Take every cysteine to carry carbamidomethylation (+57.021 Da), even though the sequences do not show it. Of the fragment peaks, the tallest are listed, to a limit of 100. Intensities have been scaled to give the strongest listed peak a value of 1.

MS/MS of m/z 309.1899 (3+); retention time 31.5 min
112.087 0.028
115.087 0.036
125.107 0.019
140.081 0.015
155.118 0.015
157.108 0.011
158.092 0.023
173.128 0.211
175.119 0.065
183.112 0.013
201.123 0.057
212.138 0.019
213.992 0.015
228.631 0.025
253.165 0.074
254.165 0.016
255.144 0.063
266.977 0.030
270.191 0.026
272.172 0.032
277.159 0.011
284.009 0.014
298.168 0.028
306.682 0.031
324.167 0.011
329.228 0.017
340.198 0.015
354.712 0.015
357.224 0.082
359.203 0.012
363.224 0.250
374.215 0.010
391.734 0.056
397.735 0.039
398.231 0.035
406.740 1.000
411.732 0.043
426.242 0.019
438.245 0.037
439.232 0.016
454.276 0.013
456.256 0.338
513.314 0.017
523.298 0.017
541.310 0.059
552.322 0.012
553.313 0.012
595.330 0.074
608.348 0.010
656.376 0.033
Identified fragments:
175.12: y1
272.17: y2
359.20: y3
456.26: y4
228.63: y4++
306.68: y5++
363.22: y6++
406.74: y7++
201.12: b2
157.11: y1-H2O
158.09: y1-NH3
255.14: y2-NH3
438.25: y4-H2O
439.23: y4-NH3
595.33: y5-NH3
298.17: y5-NH3++
354.71: y6-NH3++
397.74: y7-H2O++
398.23: y7-NH3++
183.11: b2-H2O
173.13: a2
270.19: internal-LR
357.22: internal-SLR
454.28: internal-SLRP
112.09: immonium R-NH3
Likeliest peptide: LSLRPSPR - 0.99
Precursor error: -2.8 ppm
Matched intensity: 81%
Bond coverage: 7 of 7
Protein: GrpE protein homolog 1, mitochondrial (GRPEL1, Q9HAV7)
Location: 18-25
Organism: Homo sapiens
Precursor neutral mass: 924.548 Da
Stretches of unproven order: none

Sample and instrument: Sample source (organism): Homo sapiens. Precursor fragmentation: HCD.